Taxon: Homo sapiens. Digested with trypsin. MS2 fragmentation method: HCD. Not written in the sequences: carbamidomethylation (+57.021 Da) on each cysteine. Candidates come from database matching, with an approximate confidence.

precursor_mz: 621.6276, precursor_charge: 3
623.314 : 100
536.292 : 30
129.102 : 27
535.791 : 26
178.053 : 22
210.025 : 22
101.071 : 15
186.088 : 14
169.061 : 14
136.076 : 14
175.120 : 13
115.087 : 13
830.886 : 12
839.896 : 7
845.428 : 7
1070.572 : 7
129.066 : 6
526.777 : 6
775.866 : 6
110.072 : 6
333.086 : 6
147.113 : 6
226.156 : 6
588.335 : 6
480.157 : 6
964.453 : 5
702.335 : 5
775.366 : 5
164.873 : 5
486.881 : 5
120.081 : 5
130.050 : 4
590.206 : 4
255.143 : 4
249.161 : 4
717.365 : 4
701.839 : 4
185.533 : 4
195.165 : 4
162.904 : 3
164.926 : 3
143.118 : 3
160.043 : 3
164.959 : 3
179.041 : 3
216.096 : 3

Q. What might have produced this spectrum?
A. GQQFCGDPKQEWVQR - almost certain

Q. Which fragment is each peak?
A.
imm Q 101.071
imm F 120.081
b2-NH3 169.061
y1 175.120
b2 186.088
int CGD 333.086
int FCGD 480.157
y8-H2O++ 526.777
y8++ 535.791
y8++ iso1 536.292
y4 588.335
y11++ 701.839
y11++ iso1 702.335
y5 717.365
y12++ 775.366
y12++ iso1 775.866
y13-NH3++ 830.886
y6 845.428
y8 1070.572

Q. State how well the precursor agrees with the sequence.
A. From the calculated m/z, 621.6249, an error of +4.3 ppm follows.

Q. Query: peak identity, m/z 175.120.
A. Ion y1 is the peak at m/z 175.120: the last residue (R), charge 1+.

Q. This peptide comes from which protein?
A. C-C motif chemokine 24 (CCL24, O00175), residues 70 to 84.